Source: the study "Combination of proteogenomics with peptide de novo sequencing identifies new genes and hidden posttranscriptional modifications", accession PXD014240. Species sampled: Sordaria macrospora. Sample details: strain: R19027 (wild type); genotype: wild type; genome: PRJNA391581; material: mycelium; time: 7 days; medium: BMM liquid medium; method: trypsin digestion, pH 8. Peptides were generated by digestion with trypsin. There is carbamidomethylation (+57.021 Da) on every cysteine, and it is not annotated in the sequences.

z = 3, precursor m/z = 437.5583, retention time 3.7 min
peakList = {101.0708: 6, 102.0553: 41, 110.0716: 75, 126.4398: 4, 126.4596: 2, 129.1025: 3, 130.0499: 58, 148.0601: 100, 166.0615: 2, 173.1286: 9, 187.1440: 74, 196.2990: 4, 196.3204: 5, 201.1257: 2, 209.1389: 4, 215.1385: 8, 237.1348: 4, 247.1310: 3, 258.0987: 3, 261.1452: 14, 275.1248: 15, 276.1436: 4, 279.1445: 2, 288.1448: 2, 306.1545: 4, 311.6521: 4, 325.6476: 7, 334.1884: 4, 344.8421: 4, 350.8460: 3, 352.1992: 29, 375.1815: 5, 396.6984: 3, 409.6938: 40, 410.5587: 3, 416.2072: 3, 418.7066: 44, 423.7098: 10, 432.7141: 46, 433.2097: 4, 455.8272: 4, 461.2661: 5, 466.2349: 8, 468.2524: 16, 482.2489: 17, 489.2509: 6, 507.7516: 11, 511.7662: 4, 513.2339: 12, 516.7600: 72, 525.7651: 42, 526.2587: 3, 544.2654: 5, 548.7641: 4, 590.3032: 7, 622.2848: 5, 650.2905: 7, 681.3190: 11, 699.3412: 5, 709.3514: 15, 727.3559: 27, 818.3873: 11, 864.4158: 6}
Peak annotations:
y1 148.0601
y2 261.1452
y9++ 548.7641
b2 215.1385
b3 352.1992
b4 489.2509
b5 590.3032
b6 727.3559
b7 864.4158
b7++ 432.7141
b8++ 482.2489
b9++ 525.7651
y1-H2O 130.0499
b3-H2O 334.1884
b6-H2O 709.3514
b7-H2O++ 423.7098
b9-H2O++ 516.7600
a2 187.1440
int HV-CO 209.1389
int HV 237.1348
int HH-CO 247.1310
int HH 275.1248
int HHTH 513.2339
imm. E 102.0553
imm. H 110.0716
Call: TIHHTHHVSLE, 99%
Modifications: none | Error: +0.3 ppm | Bonds covered: 9 of 10 | Protein: Mitochondrial protein import protein MAS5 (SMACR_00364, A0A8S8ZR98) | Organism: Sordaria macrospora | Cleavage: one end was not made by the enzyme